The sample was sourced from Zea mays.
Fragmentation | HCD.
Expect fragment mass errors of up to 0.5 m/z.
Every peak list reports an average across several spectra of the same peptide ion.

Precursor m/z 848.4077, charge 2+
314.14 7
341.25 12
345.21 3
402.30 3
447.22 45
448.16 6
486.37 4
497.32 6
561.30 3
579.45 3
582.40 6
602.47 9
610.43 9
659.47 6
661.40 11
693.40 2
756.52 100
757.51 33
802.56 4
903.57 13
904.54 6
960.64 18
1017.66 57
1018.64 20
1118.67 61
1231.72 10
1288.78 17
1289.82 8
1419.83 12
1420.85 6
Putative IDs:
1. EM(ox)MGLTGGFPGGEVGLK (80%)
2. EMM(ox)GLTGGFPGGEVGLK (15%)
These differ only in where the modification sits.
Peaks accounted for under the best match: 602.47 is y6, 659.47 is y7, 756.52 is y8, 903.57 is y9, 960.64 is y10, 1017.66 is y11, 1118.67 is y12, 1231.72 is y13, 1288.78 is y14, 1419.83 is y15, 447.22 is b4-H2O, 561.30 is b5-NH3, 661.40 is b6-H2O, 757.51 is y8 iso1, 904.54 is y9 iso1, 1018.64 is y11 iso1, 1289.82 is y14 iso1, 1420.85 is y15 iso1